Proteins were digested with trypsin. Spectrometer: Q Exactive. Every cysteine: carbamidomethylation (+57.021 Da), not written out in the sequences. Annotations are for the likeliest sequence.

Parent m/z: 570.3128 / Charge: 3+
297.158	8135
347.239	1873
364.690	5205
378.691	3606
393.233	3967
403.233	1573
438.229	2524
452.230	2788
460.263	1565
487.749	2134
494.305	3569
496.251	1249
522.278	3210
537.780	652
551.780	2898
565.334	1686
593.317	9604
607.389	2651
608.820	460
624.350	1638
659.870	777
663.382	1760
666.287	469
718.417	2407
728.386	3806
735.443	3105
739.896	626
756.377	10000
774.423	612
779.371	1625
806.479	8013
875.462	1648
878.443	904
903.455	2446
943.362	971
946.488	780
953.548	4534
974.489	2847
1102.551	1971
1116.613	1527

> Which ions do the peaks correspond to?
mz,ion
297.158,b5 2+
378.691,b6 2+
393.233,b3
452.230,b7 2+
487.749,b8 2+
494.305,y4
522.278,b4
551.780,b9 2+
593.317,b5
607.389,y5
718.417,y6-NH3
728.386,a6
735.443,y6
756.377,b6
806.479,y7
875.462,a7
903.455,b7
946.488,a8
953.548,y8
974.489,b8
1102.551,b9
1116.613,y9

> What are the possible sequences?
RVHEAYFAQLFLSK
Chance of being right: 99%

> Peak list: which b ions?
b3, b4, b5, b6, b7, b8 and b9.

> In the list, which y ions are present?
y4, y5, y6, y7, y8 and y9.

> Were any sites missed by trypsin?
No cut occurred after R1, so the count is 1.

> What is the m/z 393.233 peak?
m/z 393.233 is b3: the first 3 residues (RVH), charge 1+.